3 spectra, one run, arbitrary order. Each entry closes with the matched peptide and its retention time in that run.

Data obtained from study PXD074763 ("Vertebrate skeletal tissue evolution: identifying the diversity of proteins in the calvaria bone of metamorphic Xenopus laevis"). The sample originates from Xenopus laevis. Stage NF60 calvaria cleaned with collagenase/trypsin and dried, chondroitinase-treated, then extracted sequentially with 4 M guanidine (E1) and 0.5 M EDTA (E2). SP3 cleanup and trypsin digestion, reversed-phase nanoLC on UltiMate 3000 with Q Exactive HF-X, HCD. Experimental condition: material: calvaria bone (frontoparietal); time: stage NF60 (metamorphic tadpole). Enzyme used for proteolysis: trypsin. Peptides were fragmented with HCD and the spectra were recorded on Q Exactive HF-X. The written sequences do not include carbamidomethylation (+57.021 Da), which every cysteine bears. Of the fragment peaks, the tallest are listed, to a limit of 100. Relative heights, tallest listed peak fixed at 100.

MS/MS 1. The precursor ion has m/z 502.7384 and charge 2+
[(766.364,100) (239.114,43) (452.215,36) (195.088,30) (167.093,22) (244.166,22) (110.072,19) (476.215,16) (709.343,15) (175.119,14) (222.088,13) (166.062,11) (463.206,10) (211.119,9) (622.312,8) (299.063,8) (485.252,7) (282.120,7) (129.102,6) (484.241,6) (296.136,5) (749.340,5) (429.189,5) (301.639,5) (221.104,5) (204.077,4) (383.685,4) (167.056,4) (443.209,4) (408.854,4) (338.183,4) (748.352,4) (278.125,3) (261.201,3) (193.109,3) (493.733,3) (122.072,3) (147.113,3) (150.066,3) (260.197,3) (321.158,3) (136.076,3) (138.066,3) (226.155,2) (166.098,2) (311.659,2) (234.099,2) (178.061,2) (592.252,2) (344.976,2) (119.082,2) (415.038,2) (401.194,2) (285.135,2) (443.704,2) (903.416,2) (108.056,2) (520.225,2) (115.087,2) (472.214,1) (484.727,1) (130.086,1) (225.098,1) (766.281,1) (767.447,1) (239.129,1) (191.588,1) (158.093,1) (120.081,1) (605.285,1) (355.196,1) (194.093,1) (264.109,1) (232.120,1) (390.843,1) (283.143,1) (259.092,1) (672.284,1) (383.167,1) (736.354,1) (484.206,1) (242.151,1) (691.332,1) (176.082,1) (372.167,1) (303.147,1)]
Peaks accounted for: 175.119 (y1) | 338.183 (y2) | 485.252 (y3) | 622.312 (y4) | 311.659 (y4^2) | 709.343 (y5) | 766.364 (y6) | 383.685 (y6^2) | 903.416 (y7) | 452.215 (y7^2) | 239.114 (b2) | 296.136 (b3) | 383.167 (b4) | 520.225 (b5) | 158.093 (y1-NH3) | 321.158 (y2-NH3) | 605.285 (y4-NH3) | 303.147 (y4-NH3^2) | 691.332 (y5-H2O) | 748.352 (y6-H2O) | 749.340 (y6-NH3) | 443.209 (y7-H2O^2) | 443.704 (y7-NH3^2) | 221.104 (b2-H2O) | 278.125 (b3-H2O) | 211.119 (a2) | 493.733 (prec-H2O^2) | 167.093 (int. HG-CO) | 195.088 (int. HG) | 225.098 (int. SH) | 264.109 (int. HGS-H2O) | 282.120 (int. HGS) | 285.135 (int. HF) | 372.167 (int. SHF) | 429.189 (int. GSHF) | 110.072 (Imm-H) | 120.081 (Imm-F) | 136.076 (Imm-Y)
Ranking:
1) THGSHFYR, confident, 99%
Eluted at 12.5 min

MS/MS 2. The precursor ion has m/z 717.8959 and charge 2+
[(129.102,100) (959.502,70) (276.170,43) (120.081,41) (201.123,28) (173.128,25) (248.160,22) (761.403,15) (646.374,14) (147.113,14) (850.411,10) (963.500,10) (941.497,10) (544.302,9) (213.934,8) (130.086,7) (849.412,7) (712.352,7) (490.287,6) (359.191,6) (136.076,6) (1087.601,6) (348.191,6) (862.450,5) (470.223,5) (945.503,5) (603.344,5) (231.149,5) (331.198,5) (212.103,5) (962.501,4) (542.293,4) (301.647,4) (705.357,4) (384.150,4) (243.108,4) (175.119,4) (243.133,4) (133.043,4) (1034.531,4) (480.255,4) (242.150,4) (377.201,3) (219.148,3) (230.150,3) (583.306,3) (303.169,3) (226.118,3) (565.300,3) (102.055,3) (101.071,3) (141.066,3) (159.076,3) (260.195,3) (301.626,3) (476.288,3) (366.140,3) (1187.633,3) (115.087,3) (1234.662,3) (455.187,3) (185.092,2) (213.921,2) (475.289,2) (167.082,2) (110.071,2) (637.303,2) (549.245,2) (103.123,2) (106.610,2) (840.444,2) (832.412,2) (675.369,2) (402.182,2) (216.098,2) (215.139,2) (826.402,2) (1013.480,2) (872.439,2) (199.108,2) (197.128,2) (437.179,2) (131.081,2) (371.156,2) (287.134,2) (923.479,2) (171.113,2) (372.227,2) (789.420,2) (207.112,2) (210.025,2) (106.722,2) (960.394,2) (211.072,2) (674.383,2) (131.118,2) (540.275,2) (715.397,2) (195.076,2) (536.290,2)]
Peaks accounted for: 147.113 (y1) | 248.160 (y2) | 377.201 (y3) | 490.287 (y4) | 646.374 (y6) | 761.403 (y7) | 862.450 (y8) | 959.502 (y9) | 480.255 (y9^2) | 1087.601 (y10) | 544.302 (y10^2) | 1234.662 (y11) | 201.123 (b2) | 348.191 (b3) | 476.288 (b4) | 674.383 (b6) | 789.420 (b7) | 945.503 (b9) | 1187.633 (b11) | 129.102 (y1-H2O) | 130.086 (y1-NH3) | 230.150 (y2-H2O) | 359.191 (y3-H2O) | 941.497 (y9-H2O) | 173.128 (a2) | 171.113 (int. PT-CO) | 199.108 (int. PT) | 215.139 (int. LE-CO) | 243.133 (int. LE) | 276.170 (int. FK) | 371.156 (int. PTN[Deamidated]G) | 470.223 (int. PTN[Deamidated]GV) | 583.306 (int. PTN[Deamidated]GVL) | 102.055 (Imm-E) | 120.081 (Imm-F)
Ranking:
1) SLFKPTN[Deamidated]GVLETK, confident, 99%
Eluted at 31.0 min

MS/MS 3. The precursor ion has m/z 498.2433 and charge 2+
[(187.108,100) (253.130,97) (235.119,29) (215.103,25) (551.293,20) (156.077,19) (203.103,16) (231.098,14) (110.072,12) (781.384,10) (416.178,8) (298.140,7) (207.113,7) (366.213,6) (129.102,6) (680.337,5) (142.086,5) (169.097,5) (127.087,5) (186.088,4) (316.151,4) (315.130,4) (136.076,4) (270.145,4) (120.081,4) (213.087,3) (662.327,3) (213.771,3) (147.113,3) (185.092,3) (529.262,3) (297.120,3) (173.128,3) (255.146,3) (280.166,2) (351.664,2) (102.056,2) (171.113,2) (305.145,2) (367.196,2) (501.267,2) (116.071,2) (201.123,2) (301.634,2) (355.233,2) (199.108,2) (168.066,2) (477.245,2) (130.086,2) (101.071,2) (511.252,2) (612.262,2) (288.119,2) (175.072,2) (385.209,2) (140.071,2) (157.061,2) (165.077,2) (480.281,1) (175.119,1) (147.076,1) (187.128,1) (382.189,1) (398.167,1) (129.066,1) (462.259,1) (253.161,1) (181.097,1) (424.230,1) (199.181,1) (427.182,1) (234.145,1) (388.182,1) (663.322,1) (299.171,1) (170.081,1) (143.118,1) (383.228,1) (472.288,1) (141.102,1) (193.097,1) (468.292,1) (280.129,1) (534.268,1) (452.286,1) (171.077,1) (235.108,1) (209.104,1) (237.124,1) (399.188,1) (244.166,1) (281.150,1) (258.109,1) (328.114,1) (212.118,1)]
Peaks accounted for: 156.077 (y1) | 253.130 (y2) | 366.213 (y3) | 551.293 (y5) | 680.337 (y6) | 781.384 (y7) | 215.103 (b2) | 316.151 (b3) | 235.119 (y2-H2O) | 477.245 (y4-NH3) | 534.268 (y5-NH3) | 662.327 (y6-H2O) | 382.189 (y7-H2O^2) | 298.140 (b3-H2O) | 427.182 (b4-H2O) | 612.262 (b6-H2O) | 187.108 (a2) | 173.128 (int. VT-CO) | 186.088 (int. GQ) | 201.123 (int. VT) | 203.103 (int. TE-CO) | 213.087 (int. TE-H2O) | 231.098 (int. TE) | 288.119 (int. TEG) | 297.120 (int. EGQ-H2O) | 299.171 (int. GQI) | 315.130 (int. EGQ) | 416.178 (int. TEGQ) | 101.071 (Imm-Q) | 102.056 (Imm-E) | 110.072 (Imm-H)
Ranking:
1) DVTEGQIPH, confident, 99%
Eluted at 22.6 min